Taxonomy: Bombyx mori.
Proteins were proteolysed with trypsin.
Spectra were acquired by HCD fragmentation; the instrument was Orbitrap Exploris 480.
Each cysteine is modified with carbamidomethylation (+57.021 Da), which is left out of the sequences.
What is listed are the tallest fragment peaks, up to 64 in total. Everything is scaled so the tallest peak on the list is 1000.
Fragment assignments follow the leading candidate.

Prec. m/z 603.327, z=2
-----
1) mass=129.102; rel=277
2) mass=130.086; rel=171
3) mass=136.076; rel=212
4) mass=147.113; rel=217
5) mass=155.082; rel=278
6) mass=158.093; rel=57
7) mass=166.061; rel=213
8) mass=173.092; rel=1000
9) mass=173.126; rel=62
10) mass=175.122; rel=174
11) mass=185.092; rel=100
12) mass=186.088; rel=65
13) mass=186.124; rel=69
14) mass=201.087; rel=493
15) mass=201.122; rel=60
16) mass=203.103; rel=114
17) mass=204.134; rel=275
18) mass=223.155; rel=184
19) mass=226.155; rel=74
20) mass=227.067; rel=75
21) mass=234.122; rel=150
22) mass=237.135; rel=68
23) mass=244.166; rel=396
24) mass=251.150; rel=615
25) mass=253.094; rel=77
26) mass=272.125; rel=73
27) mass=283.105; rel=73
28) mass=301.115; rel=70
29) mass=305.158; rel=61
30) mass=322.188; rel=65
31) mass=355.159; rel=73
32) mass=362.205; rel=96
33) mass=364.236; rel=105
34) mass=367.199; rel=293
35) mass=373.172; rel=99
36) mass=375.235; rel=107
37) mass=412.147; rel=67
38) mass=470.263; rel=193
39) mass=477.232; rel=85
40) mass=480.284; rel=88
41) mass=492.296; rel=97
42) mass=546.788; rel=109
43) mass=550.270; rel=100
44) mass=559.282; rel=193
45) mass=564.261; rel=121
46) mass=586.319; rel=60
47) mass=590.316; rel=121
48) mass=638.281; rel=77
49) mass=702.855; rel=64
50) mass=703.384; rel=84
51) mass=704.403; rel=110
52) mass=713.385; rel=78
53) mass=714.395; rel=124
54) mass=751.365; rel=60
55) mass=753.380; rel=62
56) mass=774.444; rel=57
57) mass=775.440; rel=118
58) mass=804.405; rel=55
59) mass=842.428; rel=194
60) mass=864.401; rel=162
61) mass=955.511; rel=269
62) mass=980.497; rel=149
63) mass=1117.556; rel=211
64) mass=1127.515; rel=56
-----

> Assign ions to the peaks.
147.113 (y1); 244.166 (y2); 470.263 (y4); 713.385 (y7); 842.428 (y8); 955.511 (y9); 546.788 (y10²⁺); 251.150 (b2); 364.236 (b3); 129.102 (y1-H2O); 130.086 (y1-NH3); 226.155 (y2-H2O); 223.155 (a2); 373.172 (EATA internal)

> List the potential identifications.
1. LHIEATAPEPK, 90%